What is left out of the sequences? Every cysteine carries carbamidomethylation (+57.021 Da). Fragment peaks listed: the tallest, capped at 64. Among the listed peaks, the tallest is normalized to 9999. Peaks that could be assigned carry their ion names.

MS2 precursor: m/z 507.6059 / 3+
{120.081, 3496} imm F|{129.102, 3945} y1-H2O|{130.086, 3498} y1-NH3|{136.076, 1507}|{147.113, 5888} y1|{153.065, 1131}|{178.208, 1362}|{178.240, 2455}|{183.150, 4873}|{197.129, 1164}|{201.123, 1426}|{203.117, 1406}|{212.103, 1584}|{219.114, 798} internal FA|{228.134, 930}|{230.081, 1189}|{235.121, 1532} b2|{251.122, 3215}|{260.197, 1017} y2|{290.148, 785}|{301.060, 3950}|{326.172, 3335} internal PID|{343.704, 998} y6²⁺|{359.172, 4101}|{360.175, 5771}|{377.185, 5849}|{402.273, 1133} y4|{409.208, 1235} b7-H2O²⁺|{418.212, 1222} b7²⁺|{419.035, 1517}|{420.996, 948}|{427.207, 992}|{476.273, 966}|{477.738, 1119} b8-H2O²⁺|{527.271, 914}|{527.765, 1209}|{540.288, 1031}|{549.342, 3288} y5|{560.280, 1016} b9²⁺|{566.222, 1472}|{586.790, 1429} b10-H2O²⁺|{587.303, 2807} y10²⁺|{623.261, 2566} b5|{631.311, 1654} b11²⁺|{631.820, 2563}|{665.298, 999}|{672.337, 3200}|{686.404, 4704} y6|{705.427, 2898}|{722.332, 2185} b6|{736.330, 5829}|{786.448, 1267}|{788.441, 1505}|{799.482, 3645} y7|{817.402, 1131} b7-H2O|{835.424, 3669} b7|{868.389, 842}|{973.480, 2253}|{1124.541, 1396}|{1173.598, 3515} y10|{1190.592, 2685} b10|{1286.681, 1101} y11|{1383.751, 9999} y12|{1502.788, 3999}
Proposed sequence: HPIDCVIHFAALK 0.99
Modifications: only the fixed ones; Calculated monoisotopic mass: 1519.7970 Da; Precursor mass error: -0.7 ppm; Explained intensity: 49%; Measured neutral mass: 1519.796 Da; Order taken from the database: D4-C5

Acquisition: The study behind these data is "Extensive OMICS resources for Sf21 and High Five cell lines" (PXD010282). The study covers Spodoptera frugiperda and Trichoplusia ni. The sample was digested using trypsin. Note that fragments of known charge are reported as if singly charged.